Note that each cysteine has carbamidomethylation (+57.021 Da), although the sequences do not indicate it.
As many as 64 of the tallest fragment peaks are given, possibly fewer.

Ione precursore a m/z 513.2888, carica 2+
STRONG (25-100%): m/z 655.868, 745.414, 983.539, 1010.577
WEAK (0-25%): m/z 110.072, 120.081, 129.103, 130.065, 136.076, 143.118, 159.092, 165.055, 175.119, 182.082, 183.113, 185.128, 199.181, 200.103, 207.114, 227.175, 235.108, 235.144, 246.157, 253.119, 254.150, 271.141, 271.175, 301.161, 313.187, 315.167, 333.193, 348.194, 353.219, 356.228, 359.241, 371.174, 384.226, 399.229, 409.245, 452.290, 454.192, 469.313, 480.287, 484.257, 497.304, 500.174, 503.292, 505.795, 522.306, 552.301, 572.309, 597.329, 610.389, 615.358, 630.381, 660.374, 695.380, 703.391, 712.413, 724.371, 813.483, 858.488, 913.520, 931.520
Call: IAAQLLYAY, probability 0.90
Matched intensity: 16%
Backbone bonds with an ion: 6 of 8
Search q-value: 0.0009
Residues whose order the peaks leave open: I1-A2, A3-Q4
Peak identities: 182.082 y1; 253.119 y2; 185.128 b2; 384.226 b4; 497.304 b5; 610.389 b6; 235.108 y2-H2O; 480.287 b5-NH3; 356.228 a4; 469.313 a5; 136.076 Y immonium

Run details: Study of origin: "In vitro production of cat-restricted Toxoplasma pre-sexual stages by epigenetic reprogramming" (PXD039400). Organisms in this study: Homo sapiens and Toxoplasma gondii RH. Sample details: strain: RH AP2XII-1 mAID / AP2XI-2 mAID; material: infected human foreskin fibroblast cells; genotype: AP2XII-1 and AP2XI-2 conditional double knockdown (auxin-inducible degron); treatment: indole-3-acetic acid (AP2 depletion); time: 48 h; medium: DMEM with 10% fetal bovine serum. Enzymatic digestion was performed using trypsin. Analysis was carried out on Q Exactive HF.